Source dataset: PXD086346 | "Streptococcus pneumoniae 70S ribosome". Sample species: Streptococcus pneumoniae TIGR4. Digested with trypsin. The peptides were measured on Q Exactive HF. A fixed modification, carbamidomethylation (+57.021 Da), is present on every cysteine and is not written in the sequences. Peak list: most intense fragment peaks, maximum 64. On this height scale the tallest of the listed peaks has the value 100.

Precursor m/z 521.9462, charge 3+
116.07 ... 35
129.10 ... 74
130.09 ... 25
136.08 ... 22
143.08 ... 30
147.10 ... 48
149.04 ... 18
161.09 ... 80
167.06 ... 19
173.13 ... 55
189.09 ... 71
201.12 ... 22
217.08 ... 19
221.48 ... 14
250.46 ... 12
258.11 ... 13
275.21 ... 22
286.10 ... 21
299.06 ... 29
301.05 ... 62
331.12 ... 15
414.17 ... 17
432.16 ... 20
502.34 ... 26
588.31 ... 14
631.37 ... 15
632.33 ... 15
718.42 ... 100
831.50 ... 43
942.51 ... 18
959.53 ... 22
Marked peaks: 130.09 = y1-NH3, 161.09 = a2, 275.21 = y2, 502.34 = y4, 588.31 = y10 2+, 631.37 = y5, 718.42 = y6, 831.50 = y7, 942.51 = y8-NH3
Call: TSISSEQISENLKK
Confidence: 90%
Molecular formula: C65H114N18O26
Monoisotopic mass: 1562.8152 Da
Mass error: +1.0 ppm
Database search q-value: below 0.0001
Stretches of unproven order: T1-S4, S5-Q7, N11-L12